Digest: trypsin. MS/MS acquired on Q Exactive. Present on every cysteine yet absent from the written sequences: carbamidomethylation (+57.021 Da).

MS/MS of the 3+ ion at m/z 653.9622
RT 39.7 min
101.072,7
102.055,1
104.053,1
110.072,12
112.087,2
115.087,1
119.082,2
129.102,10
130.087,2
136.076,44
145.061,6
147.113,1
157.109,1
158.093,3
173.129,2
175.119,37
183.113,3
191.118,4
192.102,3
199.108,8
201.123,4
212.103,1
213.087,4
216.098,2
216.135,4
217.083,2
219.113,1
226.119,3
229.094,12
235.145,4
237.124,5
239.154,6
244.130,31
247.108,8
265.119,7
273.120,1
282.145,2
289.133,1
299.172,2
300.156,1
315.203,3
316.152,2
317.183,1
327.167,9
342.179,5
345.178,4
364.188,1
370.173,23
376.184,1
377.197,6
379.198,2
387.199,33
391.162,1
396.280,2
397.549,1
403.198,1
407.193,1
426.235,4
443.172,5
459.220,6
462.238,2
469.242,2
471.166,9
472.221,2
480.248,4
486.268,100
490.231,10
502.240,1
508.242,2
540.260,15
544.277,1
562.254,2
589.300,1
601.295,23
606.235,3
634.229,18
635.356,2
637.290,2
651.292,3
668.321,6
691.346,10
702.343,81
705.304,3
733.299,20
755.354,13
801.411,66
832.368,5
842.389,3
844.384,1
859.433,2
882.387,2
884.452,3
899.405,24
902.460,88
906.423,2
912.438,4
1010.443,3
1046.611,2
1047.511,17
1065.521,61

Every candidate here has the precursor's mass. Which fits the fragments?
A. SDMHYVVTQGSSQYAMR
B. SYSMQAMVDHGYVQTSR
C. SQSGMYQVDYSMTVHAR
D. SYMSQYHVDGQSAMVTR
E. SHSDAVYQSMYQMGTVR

A, peptide SDMHYVVTQGSSQYAMR. Matches among the b and y ions: 11 for A, 2 for B, 4 for C, 1 for D and 2 for E.

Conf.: confident, 99%
Annotated peaks: 101.07: imm(Q); 104.05: imm(M); 110.07: imm(H); 112.09: imm(R-NH3); 136.08: imm(Y); 157.11: y1-H2O; 158.09: y1-NH3; 175.12: y1; 273.12: internal QGS; 289.13: y2-NH3; 377.20: y3; 443.17: a4; 471.17: b4; 540.26: y4; 606.24: a5; 634.23: b5; 651.29: y5-NH3; 668.32: y5; 705.30: a6; 733.30: b6; 755.35: y6; 832.37: b7; 842.39: y7; 882.39: y8-NH3; 899.41: y8; 1010.44: y9-NH3
Further peaks fit a co-eluting peptide: SGVYTVTDVPDR/2 at m/z 654.83, with 145.06: b2; 244.13: b3; 387.20: y3; 407.19: b4; 486.27: y4; 508.24: b5; 601.30: y5; 702.34: y6; 801.41: y7; 902.46: y8; 1065.52: y9